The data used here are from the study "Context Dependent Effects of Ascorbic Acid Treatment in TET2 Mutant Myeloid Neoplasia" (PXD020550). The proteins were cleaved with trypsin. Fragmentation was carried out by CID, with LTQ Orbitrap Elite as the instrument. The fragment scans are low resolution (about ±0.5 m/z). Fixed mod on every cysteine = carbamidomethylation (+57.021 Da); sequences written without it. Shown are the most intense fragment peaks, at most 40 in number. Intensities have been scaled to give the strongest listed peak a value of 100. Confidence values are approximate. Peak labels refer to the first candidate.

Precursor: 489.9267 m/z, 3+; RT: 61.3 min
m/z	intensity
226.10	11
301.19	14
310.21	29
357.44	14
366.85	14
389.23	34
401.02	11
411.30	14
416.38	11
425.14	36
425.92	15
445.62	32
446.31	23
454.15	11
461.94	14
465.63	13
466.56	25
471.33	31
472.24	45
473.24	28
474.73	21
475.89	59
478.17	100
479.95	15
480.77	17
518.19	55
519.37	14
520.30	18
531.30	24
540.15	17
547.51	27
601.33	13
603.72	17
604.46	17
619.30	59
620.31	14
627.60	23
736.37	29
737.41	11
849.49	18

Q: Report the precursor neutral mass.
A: M = (m/z − 1.00728) × 3 = 1466.758 Da.

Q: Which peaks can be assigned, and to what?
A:
y3 +TLR 389.23
y4 +E 518.19
y5 +T 619.30
y5++ 310.21
y6++ +L 366.85
y8++ +SE 474.73
b4 520.30
b6 +SE 736.37
b7 +L 849.49
b7++ 425.14
b8++ +T 475.89
b9++ +E 540.15
y5-H2O 601.33
b2-H2O 226.10
b7-H2O++ 416.38
b9-H2O++ 531.30
y4 iso1 519.37
y5 iso1 620.31
b6 iso1 737.41

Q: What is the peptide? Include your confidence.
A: DKLYSELTETLR (confidence 99%)

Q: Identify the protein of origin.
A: Methylcytosine dioxygenase TET2 (TET2, Q6N021), residues 1242 to 1253.